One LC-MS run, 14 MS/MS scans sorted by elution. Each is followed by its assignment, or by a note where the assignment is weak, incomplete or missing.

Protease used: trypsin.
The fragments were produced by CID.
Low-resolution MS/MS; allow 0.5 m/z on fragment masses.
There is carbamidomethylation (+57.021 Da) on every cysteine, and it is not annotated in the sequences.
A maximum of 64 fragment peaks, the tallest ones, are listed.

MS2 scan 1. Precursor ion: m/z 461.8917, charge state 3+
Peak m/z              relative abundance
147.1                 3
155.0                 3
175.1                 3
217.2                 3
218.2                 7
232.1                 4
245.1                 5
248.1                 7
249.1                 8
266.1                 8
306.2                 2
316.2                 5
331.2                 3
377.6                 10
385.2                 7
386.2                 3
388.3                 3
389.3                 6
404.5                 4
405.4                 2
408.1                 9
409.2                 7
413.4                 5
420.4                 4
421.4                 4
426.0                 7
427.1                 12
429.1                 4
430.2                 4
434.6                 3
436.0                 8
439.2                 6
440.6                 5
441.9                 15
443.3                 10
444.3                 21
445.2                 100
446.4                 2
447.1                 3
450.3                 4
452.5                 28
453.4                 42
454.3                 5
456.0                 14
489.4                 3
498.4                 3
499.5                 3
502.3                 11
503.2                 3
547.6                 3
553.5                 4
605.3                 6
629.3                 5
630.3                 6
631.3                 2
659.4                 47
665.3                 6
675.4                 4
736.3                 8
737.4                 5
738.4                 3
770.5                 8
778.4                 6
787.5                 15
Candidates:
1. TREDHDQLVDR	moderate, 70%
2. none of these	very weak, 30%
Annotated peaks: {"441.9": "y7 2+ or b7 2+", "456.0": "prec-H2O 3+", "502.3": "y4 or b4", "377.6": "b6 2+", "630.3": "y5", "389.3": "y3", "175.1": "y1", "631.3": "y5 isotope"}

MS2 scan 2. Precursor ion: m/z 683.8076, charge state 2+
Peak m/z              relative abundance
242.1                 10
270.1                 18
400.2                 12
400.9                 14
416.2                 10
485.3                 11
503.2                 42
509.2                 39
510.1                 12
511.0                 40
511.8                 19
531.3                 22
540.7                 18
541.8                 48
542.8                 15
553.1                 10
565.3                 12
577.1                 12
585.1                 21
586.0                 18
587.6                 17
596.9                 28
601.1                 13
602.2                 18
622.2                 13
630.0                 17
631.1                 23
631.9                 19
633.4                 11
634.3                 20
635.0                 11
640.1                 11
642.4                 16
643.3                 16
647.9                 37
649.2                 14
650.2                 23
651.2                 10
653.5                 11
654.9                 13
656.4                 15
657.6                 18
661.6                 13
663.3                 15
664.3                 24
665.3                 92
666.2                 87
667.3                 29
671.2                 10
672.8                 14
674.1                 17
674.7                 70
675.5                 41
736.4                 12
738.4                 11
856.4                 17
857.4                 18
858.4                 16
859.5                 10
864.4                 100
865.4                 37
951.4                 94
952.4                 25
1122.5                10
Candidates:
1. SSLQSPSDDSTSR	strong, 95%
Annotated peaks: {"864.4": "y8", "951.4": "y9", "674.7": "prec-H2O 2+", "503.2": "b5", "865.4": "y8 isotope", "596.9": "y11 2+", "952.4": "y9 isotope", "270.1": "b3-H2O", "663.3": "y6-NH3", "565.3": "y5", "485.3": "b5-H2O", "416.2": "b4"}

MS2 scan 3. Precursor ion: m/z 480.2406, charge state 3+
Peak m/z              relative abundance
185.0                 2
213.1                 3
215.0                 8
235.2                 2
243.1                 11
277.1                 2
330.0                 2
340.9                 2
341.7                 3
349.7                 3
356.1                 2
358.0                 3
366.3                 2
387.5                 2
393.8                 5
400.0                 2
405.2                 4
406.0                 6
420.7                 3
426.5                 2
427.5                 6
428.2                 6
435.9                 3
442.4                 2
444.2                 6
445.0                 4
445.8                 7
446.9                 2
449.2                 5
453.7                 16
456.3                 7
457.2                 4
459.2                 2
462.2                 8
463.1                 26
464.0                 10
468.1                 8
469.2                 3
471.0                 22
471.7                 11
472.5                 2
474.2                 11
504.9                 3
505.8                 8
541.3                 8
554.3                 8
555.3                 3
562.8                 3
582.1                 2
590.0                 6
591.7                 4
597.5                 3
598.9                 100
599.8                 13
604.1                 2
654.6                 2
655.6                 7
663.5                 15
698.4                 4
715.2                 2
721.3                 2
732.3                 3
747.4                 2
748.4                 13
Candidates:
1. LEDAVAGSAHGHFK	weak, 60%
2. none of these	weak, 40%
Annotated peaks: {"598.9": "y12 2+", "663.5": "y13 2+", "243.1": "b2", "541.3": "y11 2+", "215.0": "a2 or b4 2+", "505.8": "y10 2+", "456.3": "y9 2+", "420.7": "y8 2+"}

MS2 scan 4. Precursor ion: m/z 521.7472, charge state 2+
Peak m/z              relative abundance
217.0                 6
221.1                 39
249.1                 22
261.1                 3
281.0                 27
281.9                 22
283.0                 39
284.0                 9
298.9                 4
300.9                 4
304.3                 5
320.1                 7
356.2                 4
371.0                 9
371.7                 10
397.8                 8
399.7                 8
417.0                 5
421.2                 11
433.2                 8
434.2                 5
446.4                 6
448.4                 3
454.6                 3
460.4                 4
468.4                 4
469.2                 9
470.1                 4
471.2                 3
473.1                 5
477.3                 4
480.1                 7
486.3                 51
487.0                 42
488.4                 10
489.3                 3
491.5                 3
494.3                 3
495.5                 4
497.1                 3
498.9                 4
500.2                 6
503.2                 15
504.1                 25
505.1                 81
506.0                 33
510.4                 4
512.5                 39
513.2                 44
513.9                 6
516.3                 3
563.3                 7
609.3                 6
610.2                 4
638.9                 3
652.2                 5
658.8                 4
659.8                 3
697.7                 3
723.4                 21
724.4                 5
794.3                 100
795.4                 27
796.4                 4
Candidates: no confident match

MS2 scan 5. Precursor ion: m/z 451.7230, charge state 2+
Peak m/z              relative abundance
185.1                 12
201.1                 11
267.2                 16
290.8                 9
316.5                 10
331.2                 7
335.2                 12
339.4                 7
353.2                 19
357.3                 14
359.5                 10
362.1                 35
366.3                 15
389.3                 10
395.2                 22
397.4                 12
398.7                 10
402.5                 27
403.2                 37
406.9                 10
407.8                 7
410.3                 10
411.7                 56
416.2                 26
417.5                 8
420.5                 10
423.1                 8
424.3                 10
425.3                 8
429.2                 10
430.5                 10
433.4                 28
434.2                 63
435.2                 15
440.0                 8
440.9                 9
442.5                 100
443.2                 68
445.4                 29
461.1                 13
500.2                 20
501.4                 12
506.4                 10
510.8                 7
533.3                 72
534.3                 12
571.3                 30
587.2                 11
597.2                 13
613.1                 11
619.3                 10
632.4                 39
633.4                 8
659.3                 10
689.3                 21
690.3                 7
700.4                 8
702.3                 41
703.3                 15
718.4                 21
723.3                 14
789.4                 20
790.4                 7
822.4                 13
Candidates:
1. ISDSPMPR	moderate, 65%
2. none of these	very weak, 35%
Annotated peaks: {"442.5": "prec-H2O 2+", "702.3": "y6", "403.2": "b4 or y3", "395.2": "y7 2+", "500.2": "y4 or b5", "789.4": "y7", "703.3": "y6 isotope", "587.2": "y5", "201.1": "b2", "700.4": "a7", "790.4": "y7 isotope"}

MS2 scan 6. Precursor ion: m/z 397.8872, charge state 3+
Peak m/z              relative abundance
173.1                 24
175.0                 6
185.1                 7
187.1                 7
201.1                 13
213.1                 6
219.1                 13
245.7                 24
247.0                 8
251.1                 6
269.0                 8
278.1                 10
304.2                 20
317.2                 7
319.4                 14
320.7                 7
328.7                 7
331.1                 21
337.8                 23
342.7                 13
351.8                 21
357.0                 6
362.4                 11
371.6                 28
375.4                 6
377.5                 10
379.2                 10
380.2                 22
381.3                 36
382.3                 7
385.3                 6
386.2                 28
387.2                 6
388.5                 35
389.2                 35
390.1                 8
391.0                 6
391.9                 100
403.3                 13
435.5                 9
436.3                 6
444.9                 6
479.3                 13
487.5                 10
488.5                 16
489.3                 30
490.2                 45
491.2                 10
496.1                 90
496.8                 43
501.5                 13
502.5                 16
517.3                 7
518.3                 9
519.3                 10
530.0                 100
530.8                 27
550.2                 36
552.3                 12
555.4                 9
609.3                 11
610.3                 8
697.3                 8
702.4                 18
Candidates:
1. SIRPTFSVER	strong, 90%
Annotated peaks: {"391.9": "prec-H2O 3+", "496.1": "y8 2+", "490.2": "y4", "386.2": "y3-NH3 or b7-H2O 2+", "173.1": "a2", "351.8": "b6 2+", "304.2": "y2", "702.4": "b6", "319.4": "y5 2+", "201.1": "b2", "403.3": "y3", "491.2": "y4 isotope", "278.1": "b5 2+", "555.4": "b5", "444.9": "b8 2+", "175.0": "y1", "357.0": "b3"}

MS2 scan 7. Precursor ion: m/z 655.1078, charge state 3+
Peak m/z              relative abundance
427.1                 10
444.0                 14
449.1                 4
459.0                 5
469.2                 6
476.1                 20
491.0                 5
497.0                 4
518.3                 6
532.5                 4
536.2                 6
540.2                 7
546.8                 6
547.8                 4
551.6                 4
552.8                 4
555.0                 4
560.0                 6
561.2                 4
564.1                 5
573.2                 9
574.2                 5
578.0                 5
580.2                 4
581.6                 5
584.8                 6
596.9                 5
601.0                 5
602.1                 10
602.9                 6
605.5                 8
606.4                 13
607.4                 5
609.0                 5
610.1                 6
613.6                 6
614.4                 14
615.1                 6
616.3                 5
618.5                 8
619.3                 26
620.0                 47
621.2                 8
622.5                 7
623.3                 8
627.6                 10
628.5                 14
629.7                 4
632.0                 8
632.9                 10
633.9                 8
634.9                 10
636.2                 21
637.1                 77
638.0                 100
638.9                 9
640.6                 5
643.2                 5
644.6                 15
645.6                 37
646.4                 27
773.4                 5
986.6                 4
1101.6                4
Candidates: not identified

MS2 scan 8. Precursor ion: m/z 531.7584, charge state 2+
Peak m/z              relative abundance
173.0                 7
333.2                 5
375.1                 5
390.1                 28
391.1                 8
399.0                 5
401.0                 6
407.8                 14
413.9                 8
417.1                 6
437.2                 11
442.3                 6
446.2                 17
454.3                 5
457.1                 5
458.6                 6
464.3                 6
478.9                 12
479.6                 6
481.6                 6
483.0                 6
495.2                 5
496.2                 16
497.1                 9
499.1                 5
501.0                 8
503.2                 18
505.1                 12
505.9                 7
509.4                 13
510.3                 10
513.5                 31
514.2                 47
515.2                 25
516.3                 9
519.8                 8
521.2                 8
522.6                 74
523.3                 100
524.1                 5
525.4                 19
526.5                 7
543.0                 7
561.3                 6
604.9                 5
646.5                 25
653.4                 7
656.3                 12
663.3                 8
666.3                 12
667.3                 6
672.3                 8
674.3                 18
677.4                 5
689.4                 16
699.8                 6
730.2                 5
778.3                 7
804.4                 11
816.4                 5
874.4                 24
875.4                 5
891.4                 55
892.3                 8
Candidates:
1. STSDPEIWK	very weak, 35%
2. none of these	moderate, 65%
Annotated peaks: {"522.6": "prec-H2O 2+", "874.4": "y7", "446.2": "y3", "672.3": "y5", "875.4": "y7 isotope", "333.2": "y2", "730.2": "b7"}

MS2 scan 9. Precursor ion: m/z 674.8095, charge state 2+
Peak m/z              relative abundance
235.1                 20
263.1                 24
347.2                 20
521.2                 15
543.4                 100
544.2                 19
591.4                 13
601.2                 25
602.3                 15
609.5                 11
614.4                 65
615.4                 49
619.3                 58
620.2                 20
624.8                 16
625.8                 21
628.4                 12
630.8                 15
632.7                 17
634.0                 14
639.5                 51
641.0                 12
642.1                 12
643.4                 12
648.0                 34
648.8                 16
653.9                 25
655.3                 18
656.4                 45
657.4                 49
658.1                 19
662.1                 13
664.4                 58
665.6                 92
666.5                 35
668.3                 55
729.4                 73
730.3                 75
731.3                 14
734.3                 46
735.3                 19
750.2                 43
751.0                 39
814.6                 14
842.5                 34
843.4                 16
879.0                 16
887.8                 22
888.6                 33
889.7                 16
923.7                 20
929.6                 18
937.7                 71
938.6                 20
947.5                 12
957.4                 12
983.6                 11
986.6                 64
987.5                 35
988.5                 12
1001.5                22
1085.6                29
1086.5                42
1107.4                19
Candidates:
1. MMENIDPEEIK	strong, 95%
Annotated peaks: {"665.6": "prec-H2O 2+", "730.3": "y6", "619.3": "b5", "615.4": "y5", "734.3": "b6", "1086.5": "y9", "601.2": "b5-H2O", "263.1": "b2", "235.1": "a2", "620.2": "b5 isotope", "735.3": "b6 isotope", "843.4": "y7", "731.3": "y6 isotope", "957.4": "y8", "609.5": "y10 2+"}

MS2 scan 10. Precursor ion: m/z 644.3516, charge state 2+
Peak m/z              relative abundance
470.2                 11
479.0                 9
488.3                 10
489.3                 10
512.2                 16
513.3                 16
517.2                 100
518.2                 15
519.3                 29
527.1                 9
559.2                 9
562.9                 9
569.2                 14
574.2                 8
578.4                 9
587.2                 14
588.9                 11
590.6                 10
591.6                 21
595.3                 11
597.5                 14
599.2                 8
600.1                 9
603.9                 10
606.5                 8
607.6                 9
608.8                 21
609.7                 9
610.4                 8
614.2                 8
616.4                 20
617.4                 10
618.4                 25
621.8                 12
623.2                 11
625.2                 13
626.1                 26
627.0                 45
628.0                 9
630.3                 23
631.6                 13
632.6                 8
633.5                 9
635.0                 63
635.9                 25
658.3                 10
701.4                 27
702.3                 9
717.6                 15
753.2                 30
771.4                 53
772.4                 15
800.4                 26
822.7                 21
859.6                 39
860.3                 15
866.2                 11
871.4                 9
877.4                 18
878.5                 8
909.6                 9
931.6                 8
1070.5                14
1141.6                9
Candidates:
1. LSESAVAIPICK	strong, 90%
Annotated peaks: {"517.2": "y4", "635.0": "prec-H2O 2+", "771.4": "b8", "701.4": "y6", "800.4": "y7", "630.3": "y5", "518.2": "y4 isotope", "772.4": "b8 isotope", "569.2": "b6-H2O", "1070.5": "y10-NH3", "470.2": "b5-H2O", "658.3": "b7", "488.3": "b5", "1141.6": "b11", "871.4": "y8", "702.3": "y6 isotope"}

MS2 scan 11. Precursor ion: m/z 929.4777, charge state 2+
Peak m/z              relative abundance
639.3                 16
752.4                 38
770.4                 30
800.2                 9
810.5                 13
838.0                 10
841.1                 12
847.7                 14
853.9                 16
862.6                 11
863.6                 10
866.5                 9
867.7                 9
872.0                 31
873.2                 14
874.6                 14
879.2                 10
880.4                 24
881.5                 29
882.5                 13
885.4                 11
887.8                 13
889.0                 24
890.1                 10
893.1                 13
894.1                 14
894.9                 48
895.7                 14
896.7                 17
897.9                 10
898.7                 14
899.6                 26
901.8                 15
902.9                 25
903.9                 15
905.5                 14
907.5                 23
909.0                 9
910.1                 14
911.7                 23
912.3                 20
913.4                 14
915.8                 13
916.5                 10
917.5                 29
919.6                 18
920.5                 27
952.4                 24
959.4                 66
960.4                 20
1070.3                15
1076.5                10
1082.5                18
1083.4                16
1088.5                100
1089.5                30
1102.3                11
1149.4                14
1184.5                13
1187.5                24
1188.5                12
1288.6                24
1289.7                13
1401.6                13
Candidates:
1. LDEVLTVEPDMIDGALK	strong, 90%
Annotated peaks: {"1088.5": "y10", "959.4": "y9", "752.4": "b7-H2O", "1089.5": "y10 isotope", "770.4": "b7", "881.5": "b8-H2O", "920.5": "prec-H2O 2+", "1288.6": "y12", "1187.5": "y11", "960.4": "y9 isotope", "1289.7": "y12 isotope", "882.5": "b8-H2O isotope", "1401.6": "y13", "1188.5": "y11 isotope"}

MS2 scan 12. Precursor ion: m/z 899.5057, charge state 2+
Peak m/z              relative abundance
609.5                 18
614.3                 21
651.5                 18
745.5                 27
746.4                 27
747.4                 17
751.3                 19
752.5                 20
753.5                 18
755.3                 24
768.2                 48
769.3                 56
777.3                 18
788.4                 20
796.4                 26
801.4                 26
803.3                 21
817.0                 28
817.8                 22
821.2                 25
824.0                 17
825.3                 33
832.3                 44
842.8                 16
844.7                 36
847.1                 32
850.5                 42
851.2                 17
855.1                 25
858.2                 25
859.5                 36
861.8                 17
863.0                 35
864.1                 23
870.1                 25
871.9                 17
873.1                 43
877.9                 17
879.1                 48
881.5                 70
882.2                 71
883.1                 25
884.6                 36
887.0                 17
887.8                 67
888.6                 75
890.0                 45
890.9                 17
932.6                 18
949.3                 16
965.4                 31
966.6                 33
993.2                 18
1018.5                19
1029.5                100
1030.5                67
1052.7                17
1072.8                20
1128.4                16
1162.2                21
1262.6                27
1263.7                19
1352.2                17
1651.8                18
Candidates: unassigned

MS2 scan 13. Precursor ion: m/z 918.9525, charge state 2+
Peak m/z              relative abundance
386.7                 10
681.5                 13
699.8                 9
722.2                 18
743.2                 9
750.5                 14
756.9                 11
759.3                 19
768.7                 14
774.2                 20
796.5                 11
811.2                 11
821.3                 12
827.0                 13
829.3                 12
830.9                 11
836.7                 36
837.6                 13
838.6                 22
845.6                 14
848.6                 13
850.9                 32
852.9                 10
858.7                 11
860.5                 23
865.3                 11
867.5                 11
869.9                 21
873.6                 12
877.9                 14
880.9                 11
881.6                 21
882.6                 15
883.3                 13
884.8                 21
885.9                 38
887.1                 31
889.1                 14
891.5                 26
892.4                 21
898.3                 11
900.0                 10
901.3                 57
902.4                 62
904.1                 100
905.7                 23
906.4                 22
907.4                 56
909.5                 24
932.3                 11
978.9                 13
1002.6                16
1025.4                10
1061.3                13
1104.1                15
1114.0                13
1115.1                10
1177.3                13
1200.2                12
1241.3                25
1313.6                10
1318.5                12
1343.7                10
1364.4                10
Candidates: not identified

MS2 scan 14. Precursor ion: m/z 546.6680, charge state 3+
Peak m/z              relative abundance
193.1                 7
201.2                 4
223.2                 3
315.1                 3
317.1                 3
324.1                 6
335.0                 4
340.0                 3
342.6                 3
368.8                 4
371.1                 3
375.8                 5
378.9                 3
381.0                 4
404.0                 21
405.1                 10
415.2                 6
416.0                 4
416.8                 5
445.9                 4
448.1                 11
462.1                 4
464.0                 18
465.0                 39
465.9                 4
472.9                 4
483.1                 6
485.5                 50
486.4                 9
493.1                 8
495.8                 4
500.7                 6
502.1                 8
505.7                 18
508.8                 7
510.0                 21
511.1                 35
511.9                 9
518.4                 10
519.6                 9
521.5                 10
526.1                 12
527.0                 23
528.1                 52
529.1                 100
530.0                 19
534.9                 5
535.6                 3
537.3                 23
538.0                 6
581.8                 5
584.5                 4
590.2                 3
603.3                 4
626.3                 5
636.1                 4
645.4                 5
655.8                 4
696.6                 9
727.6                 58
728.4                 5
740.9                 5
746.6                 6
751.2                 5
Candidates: none found